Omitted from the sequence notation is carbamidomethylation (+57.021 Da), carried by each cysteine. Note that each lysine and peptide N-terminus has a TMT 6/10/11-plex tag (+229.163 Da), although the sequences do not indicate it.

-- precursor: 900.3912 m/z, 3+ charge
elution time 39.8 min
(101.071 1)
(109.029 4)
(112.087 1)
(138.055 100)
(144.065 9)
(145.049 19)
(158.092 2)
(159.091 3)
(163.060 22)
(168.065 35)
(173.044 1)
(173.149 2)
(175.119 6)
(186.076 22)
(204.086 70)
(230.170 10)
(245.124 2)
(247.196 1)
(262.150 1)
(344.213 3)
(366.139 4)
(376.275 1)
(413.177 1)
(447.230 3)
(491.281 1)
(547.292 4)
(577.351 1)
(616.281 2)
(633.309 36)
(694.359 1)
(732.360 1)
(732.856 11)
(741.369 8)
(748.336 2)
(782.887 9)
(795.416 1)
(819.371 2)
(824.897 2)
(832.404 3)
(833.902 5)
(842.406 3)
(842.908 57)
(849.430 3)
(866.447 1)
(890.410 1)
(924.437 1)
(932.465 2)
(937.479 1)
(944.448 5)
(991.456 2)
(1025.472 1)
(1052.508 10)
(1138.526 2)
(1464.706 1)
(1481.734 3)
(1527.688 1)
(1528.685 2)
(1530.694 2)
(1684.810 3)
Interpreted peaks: 175.119 (y1+ +R); 262.150 (y2+ +S); 447.230 (y4+ +GQ); 633.309 (y5+ +W); 748.336 (y6+ +D); 819.371 (y7+ +A); 890.410 (y8+ +A); 991.456 (y9+ +T); 1138.526 (y10+ +F); 344.213 (b1+ +N); 491.281 (b2+ +F); 849.430 (b6+); 158.092 (y1-NH3+); 245.124 (y2-NH3+); 616.281 (y5-NH3+); 832.404 (b6-NH3+); 138.055 (ox HexNAc fragment); 144.065 (ox HexNAc fragment); 168.065 (ox HexNAc-2H2O); 186.076 (ox HexNAc-H2O); 204.086 (ox HexNAc); 366.139 (ox HexHexNAc); 741.369 (Y0++); 842.908 (Y1++); 944.448 (Y2++); 1025.472 (Y3++); 1481.734 (Y0+); 1684.810 (Y1+); 101.071 (immonium Q); 112.087 (immonium R-NH3); 159.091 (immonium W); 230.170 (whole tag)
Candidate: N[Glycan:HexNAc2Hex5]FTAADWGQSR selected as M+1
Probability correct: 0.90
Alternatives: none close
Mods: an N-glycan of composition HexNAc2Hex5 on N1
Elemental formula: C108[13C]4H173N20[15N]O55
Matched intensity: 78%
From protein: Collagen alpha-1(VI) chain (COL6A1, P12109)
Organism: Homo sapiens

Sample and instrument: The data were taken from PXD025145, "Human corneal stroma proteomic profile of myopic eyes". organism=Homo sapiens. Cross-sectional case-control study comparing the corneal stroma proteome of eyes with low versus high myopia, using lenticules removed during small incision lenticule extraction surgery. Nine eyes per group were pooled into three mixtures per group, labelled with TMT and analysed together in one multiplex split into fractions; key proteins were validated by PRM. Sample conditions: run type: fraction series; material: corneal stroma tissue (surgical lenticule); clinical group: myopia; tmt channels: low myopia (3 pools) and high myopia (3 pools); fraction: fraction 8. The protein sample was treated with trypsin for digestion. The spectra come from Q Exactive, and fragmentation was by HCD.